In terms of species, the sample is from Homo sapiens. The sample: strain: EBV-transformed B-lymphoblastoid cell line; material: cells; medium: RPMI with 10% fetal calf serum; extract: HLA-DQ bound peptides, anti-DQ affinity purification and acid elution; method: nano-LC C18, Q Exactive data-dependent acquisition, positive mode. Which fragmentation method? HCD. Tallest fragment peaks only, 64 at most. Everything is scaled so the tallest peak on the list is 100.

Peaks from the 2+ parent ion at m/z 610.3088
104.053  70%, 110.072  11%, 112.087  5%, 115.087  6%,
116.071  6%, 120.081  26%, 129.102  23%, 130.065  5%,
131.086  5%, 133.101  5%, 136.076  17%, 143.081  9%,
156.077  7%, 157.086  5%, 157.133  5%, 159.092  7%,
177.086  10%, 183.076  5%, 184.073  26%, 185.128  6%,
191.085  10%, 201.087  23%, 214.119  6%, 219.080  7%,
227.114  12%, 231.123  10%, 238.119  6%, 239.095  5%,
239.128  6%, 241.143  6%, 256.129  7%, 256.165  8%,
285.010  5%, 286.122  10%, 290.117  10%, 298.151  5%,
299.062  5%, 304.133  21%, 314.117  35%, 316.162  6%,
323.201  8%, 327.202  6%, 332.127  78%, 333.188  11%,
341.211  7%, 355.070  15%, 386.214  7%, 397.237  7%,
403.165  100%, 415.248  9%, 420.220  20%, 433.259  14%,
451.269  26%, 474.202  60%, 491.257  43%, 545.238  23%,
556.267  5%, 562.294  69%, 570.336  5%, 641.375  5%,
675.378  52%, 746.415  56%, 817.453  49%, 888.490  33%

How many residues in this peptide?
13 amino acid residues.

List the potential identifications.
1. (ac)-ASMAAAIAASRSA: 0.99

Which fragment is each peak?
104.053 Imm-M, 112.087 Imm-R-NH3, 115.087 int(AA-CO), 143.081 int(AA), 157.133 int(AI-CO), 177.086 y2, 183.076 b2-H2O, 185.128 int(AI), 191.085 int(SM-CO), 201.087 b2, 214.119 int(AAA), 219.080 int(SM), 256.165 int(AAI), 290.117 int(SMA), 304.133 a3, 314.117 b3-H2O, 316.162 y3-NH3, 327.202 int(AAAI), 332.127 b3, 333.188 y3, 386.214 int(AASR), 403.165 b4, 420.220 y4, 474.202 b5, 491.257 y5, 545.238 b6, 562.294 y6, 675.378 y7, 746.415 y8, 817.453 y9, 888.490 y10

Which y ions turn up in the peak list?
y2, y3, y4, y5, y6, y7, y8, y9 and y10.